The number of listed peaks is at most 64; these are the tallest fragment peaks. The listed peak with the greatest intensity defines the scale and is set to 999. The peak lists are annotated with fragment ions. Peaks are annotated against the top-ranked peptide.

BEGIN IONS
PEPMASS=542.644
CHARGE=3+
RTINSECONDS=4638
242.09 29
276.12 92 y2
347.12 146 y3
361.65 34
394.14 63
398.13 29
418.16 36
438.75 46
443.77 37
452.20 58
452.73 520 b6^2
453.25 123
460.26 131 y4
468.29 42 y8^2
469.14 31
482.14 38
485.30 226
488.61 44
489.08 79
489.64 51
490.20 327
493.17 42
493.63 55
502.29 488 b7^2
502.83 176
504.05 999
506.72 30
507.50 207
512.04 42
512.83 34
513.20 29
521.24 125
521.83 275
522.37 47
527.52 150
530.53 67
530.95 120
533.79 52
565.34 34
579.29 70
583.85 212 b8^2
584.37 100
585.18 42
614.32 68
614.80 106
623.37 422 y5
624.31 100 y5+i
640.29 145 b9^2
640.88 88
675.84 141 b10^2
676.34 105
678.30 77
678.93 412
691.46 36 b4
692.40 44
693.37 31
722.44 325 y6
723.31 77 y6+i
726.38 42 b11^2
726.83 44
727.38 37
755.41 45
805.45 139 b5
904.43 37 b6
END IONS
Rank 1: [TMTpro]-LDGTNVVYLATR (high)
Theoretical neutral mass: 1624.9109 Da
Cleavages seen: 8 of 11
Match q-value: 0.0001
Observed mass: 1624.910 Da

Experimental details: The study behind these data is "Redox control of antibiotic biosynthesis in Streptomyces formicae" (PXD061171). Sample species: Streptomyces formicae. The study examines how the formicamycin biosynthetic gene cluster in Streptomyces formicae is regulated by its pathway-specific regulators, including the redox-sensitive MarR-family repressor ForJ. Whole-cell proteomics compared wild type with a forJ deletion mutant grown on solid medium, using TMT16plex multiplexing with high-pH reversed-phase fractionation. The sample: material: whole-cell biomass; medium: SFM agar; time: 5 days growth. Protein cleavage by trypsin. Tandem mass spectra were obtained on Orbitrap Eclipse by means of CID fragmentation. Expect fragment mass errors of up to 0.5 m/z.